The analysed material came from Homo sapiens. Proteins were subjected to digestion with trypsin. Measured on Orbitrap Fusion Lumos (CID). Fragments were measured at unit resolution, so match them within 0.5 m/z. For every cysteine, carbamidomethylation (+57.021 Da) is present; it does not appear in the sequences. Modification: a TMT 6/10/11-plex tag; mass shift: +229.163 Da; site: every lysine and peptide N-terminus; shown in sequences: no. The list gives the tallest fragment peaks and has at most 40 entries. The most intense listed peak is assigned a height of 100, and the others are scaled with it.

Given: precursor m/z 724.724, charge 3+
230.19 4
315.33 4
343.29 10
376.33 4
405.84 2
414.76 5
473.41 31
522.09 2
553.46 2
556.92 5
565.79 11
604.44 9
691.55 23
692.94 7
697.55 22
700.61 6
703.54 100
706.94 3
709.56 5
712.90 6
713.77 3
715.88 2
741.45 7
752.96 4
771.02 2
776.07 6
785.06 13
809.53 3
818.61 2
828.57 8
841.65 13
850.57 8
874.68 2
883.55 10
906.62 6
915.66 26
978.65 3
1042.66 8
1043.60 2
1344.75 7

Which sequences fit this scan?
IPLM[Oxidation]LNDSGSAHSMPK
Confidence: very strong, 99%

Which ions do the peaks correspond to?
y_1+ 376.33, y_2+ 473.41, y_3+ 604.44, y_4+ 691.55, y_5+ 828.57, y_5++ 414.76, y_15++ 915.66, b_1+ 343.29, b_3+ 553.46, b_4+ 700.61, b_7+ 1042.66, b_11+ 1344.75, b_12++ 741.45, b_13++ 785.06, b_14++ 850.57, y_15-H2O++ 906.62, b_13-H2O++ 776.07, b_14-H2O++ 841.65, a_1+ 315.33, y_9++ or b_8++ 565.79

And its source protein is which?
Heat shock factor protein 1 (HSF1, Q00613), residues 209 to 224.

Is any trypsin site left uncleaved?
There are none.

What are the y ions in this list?
y1, y2, y3, y4, y5 and y15.

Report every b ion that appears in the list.
b1, b3, b4, b7, b11, b12, b13 and b14.